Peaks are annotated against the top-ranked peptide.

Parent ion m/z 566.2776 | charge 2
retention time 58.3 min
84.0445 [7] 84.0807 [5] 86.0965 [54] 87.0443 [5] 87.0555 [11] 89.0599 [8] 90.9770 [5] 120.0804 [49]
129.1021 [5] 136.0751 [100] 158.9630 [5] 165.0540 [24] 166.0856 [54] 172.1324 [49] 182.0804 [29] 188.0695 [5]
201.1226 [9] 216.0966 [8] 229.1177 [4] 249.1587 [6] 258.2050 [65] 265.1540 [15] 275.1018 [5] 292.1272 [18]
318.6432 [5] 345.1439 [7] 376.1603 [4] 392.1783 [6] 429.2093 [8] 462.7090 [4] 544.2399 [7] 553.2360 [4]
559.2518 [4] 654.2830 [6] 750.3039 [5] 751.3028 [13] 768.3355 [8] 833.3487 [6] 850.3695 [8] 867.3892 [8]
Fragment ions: 166.09 y1; 265.15 y2; 292.13 b2; 553.24 b4; 654.28 b5; 768.34 b6; 867.39 b7; 275.10 b2-NH3; 750.30 b6-H2O; 751.30 b6-NH3; 850.37 b7-NH3; 216.10 int(NT); 429.21 int(NTNV); 84.04 immonium Q-NH3; 87.06 immonium N; 120.08 immonium F; 136.08 immonium Y
Call: YQFNTNVVF
How sure: 99%
Close rivals: nothing close
Modifications: none; Backbone bonds with an ion: 6 of 8; Organism: Homo sapiens; Neutral mass: 1130.541 Da; Stretches of unproven order: Y1-Q2, F3-N4

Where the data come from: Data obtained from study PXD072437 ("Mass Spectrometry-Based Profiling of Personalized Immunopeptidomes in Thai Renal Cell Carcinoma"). Organism of origin: Homo sapiens. These peptides were analyzed without prior protease digestion. The peptides were measured on Q Exactive HF.